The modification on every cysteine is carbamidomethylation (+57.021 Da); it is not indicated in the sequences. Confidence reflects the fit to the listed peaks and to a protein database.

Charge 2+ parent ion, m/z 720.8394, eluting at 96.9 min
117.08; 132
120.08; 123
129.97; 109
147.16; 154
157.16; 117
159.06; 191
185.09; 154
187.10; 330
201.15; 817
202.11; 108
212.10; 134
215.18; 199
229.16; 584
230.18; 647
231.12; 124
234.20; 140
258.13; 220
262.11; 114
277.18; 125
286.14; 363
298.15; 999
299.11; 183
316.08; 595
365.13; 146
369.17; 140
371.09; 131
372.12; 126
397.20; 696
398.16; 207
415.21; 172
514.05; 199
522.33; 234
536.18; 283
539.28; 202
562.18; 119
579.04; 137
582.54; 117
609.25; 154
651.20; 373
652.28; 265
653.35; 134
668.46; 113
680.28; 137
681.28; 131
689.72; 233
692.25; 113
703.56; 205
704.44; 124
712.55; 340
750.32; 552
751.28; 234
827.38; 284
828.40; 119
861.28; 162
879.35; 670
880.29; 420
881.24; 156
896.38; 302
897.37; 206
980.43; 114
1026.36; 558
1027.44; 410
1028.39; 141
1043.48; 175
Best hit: DLSVFEVDGNMSK
Match probability: 99%
Next best: none in contention
Mods: none
Monoisotopic mass: 1439.6602 Da
Precursor mass error: +2.8 ppm
Intensity explained: 51%
Neutral mass: 1439.664 Da
Peak annotations:
| m/z | ion |
|---|---|
| 120.08 | imm. F |
| 147.16 | y1 |
| 201.15 | a2 |
| 229.16 | b2 |
| 234.20 | y2 |
| 298.15 | b3-H2O |
| 316.08 | b3 |
| 365.13 | y3 |
| 397.20 | b4-H2O |
| 398.16 | b4-H2O isotope |
| 415.21 | b4 |
| 536.18 | y5 |
| 562.18 | b5 |
| 651.20 | y6 |
| 750.32 | y7 |
| 751.28 | y7 isotope |
| 861.28 | y8-H2O |
| 879.35 | y8 |
| 880.29 | y8 isotope |
| 1026.36 | y9 |
| 1027.44 | y9 isotope |

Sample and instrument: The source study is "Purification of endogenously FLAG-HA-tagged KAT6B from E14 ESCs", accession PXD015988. Species sampled: Mus musculus. Nuclear extract, anti-FLAG bead pull-down, 3xFLAG peptide elution, SDS-PAGE, in-gel trypsin digestion, StageTip cleanup; nanoLC on 50 cm EASY-Spray column, Orbitrap Fusion Lumos DDA with HCD and ion trap MS2. Sample conditions: strain: E14 embryonic stem cells; material: nuclear extract; genotype: endogenous N-terminal FLAG-HA-tagged Kat6b; treatment: FLAG affinity purification, bait KAT6B; extract: anti-FLAG pull-down eluate, in-gel trypsin digest. The sample was digested using trypsin. Instrument: Orbitrap Fusion Lumos, HCD. Expect fragment mass errors of up to 0.5 m/z.